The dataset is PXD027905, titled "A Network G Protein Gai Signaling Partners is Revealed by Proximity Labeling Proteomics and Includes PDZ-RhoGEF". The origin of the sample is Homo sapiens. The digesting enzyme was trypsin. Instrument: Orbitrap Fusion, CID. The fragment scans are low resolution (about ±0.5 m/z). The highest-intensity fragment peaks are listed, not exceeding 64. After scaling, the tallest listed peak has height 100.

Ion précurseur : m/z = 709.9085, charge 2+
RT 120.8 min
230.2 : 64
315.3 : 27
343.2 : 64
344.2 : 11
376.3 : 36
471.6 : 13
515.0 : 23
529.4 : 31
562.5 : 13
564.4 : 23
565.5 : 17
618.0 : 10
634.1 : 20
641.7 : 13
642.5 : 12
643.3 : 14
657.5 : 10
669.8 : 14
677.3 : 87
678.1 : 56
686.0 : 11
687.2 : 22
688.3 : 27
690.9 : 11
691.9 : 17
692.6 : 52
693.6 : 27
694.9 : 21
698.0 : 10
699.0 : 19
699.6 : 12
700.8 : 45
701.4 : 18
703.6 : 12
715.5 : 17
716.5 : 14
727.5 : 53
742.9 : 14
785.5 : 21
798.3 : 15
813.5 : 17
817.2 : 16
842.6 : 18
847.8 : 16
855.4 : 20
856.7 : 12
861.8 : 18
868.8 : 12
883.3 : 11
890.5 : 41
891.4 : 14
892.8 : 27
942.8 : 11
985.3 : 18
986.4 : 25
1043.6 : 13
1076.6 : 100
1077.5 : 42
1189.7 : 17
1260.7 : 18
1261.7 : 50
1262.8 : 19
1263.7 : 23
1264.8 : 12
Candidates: {"(tmt)-IWYYSTK(tmt)": "99%"}
Chemical formula: C64[13C]8H105N11[15N]2O16; Error: +0.9 ppm; Matched intensity: 38%; From protein: Nucleosome-remodeling factor subunit BPTF (BPTF, Q12830); Taxon: Homo sapiens
Peak assignments: 315.3 = a1, 343.2 = b1, 376.3 = y1, 529.4 = b2, 564.4 = y3, 692.6 = b3, 693.6 = b3 isotope, 700.8 = prec-H2O^2, 727.5 = y4, 855.4 = b4, 890.5 = y5, 891.4 = y5 isotope, 1043.6 = b6, 1076.6 = y6, 1077.5 = y6 isotope